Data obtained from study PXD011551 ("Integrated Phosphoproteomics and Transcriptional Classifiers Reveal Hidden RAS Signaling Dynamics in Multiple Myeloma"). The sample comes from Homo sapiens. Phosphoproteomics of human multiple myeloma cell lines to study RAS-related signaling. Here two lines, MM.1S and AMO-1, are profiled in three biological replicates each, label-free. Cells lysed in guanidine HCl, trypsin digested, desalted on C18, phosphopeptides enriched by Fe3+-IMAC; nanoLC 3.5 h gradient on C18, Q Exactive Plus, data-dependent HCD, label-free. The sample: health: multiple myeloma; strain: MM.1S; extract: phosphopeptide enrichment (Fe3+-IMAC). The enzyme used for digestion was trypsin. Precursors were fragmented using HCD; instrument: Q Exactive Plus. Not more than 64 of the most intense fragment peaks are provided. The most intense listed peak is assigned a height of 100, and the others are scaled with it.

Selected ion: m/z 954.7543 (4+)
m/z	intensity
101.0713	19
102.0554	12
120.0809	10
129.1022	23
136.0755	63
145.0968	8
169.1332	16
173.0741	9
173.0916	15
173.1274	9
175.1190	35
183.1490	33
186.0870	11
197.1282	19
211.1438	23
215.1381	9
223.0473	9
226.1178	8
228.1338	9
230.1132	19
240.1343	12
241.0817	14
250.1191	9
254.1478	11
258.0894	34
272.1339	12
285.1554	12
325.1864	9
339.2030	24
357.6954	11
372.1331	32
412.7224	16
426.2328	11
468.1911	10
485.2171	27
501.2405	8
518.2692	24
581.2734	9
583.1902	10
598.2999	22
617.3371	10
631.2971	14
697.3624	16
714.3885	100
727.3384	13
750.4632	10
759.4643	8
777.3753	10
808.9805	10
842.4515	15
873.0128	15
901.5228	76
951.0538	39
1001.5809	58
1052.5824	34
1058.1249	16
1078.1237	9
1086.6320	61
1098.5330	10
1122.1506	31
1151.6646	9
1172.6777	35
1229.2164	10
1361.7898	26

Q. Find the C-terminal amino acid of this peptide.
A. R, arginine.

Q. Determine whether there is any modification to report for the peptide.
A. Yes, the peptide bears phosphorylation on S1.

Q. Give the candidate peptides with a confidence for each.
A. S[Phospho]MGNLLEKENYLTAGLTVGQVRPLVPLQPVTQNR, probability 99%

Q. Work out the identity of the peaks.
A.
101.0713 immonium Q
102.0554 immonium E
136.0755 immonium Y
145.0968 internal TA-CO
169.1332 internal VP-CO
173.0916 internal TA
175.1190 y1
183.1490 internal PL-CO
186.0870 internal GQ
197.1282 internal VP
211.1438 internal PL
215.1381 internal LT
226.1178 internal QP
228.1338 internal NL
230.1132 internal TQ
258.0894 b3-H3PO4
272.1339 y2-NH3
285.1554 internal GNL
325.1864 internal QPV
339.2030 internal PLQ
357.6954 y6++
372.1331 b4-H3PO4
412.7224 y7-H2O++
426.2328 internal QPVT
485.2171 b5-H3PO4
501.2405 y4-NH3
518.2692 y4
583.1902 b5
598.2999 b6-H3PO4
617.3371 y5
631.2971 b11-H3PO4++
697.3624 y6-NH3
714.3885 y6
727.3384 b7-H3PO4
808.9805 y14++
842.4515 y7
873.0128 y15++
901.5228 y16++
951.0538 y17++
1001.5809 y18++
1052.5824 y9
1058.1249 y19++
1078.1237 y20-NH3++
1086.6320 y20++
1098.5330 b10-H3PO4
1122.1506 y21++
1151.6646 y10
1172.6777 y22++
1229.2164 y23++
1361.7898 y12

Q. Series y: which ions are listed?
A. y1, y4, y5, y6, y7, y9, y10, y12, y14, y15, y16, y17, y18, y19, y20, y21, y22 and y23.

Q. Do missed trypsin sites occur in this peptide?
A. Missed sites: 1, after K8.